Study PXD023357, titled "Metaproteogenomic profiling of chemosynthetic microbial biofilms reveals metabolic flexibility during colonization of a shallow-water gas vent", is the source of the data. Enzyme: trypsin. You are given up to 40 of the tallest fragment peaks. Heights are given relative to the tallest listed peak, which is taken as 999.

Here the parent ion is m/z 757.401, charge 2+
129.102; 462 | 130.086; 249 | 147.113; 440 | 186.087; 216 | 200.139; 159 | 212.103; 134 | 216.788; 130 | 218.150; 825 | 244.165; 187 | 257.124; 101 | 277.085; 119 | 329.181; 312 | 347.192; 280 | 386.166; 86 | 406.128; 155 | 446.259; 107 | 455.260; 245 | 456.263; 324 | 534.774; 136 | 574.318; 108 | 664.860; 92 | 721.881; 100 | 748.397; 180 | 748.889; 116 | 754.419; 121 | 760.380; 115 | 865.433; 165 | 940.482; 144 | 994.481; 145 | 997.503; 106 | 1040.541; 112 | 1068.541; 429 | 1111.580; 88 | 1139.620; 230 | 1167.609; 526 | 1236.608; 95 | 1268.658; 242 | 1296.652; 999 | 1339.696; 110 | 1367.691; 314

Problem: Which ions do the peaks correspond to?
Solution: y1 +K = 147.113, y2 +A = 218.150, y3 +E = 347.192, y4 +V = 446.259, y6 +GA = 574.318, y8 +GE = 760.380, y13^2 = 664.860, y14^2 +N = 721.881, b2 +AN = 186.087, b3 +A = 257.124, b4 +E = 386.166, b7 +VLR = 754.419, b9 +GE = 940.482, b10 +G = 997.503, b11 +A = 1068.541, b11^2 = 534.774, b12 +V = 1167.609, b13 +E = 1296.652, b14 +A = 1367.691, y1-H2O = 129.102, y1-NH3 = 130.086, y2-H2O = 200.139, y3-H2O = 329.181, a11 = 1040.541, a12 = 1139.620, a13 = 1268.658, a14 = 1339.696, p-H2O^2 = 748.397, p-NH3^2 = 748.889

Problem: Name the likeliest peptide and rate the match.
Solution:
  ANAEVLRGEGAVEAK, probability 99%

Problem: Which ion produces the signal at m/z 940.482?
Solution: The peak at m/z 940.482 comes from b9, that is, the first 9 residues (ANAEVLRGE), charge 1+.

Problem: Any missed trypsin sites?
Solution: Yes, 1; the enzyme did not cut after R7.